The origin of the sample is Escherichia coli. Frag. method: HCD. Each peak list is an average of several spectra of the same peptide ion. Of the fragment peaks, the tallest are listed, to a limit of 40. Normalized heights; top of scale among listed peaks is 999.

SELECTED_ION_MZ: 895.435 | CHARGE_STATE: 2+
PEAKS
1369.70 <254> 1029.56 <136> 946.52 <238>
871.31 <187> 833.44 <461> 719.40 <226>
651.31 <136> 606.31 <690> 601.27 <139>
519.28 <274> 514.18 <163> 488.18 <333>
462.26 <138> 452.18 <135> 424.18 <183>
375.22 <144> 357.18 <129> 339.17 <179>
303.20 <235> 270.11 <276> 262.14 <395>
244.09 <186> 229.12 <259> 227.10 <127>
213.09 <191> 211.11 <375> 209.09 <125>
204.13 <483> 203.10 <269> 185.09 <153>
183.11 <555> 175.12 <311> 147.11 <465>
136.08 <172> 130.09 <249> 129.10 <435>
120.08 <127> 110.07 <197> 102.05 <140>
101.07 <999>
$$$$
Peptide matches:
1) EVQPDQM[+15.9949]INISGSLDK, near certain, 99%
Mods: oxidation on M7 | Chemical formula: C74H124N20O29S | Matched intensity: 66% | Bond coverage: 11 of 15 | From protein: Uncharacterized protein YdeI (ydeI, P31130) | Protein positions: 101-116 | Taxon: Escherichia coli
Fragment ions: 147.11 is y1, 262.14 is y2, 375.22 is y3, 462.26 is y4, 519.28 is y5, 606.31 is y6, 719.40 is y7, 833.44 is y8, 946.52 is y9, 229.12 is b2, 357.18 is b3, 129.10 is y1-H2O, 130.09 is y1-NH3, 1029.56 is y10-CH4SO, 1369.70 is y13-CH4SO, 211.11 is b2-H2O, 339.17 is b3-H2O, 102.05 is a1, 185.09 is internal-PD-CO, 213.09 is internal-PD, 244.09 is internal-DQ, 488.18 is internal-PDQM[+15.9949], 601.27 is internal-PDQM[+15.9949]I, 101.07 is Imm-Q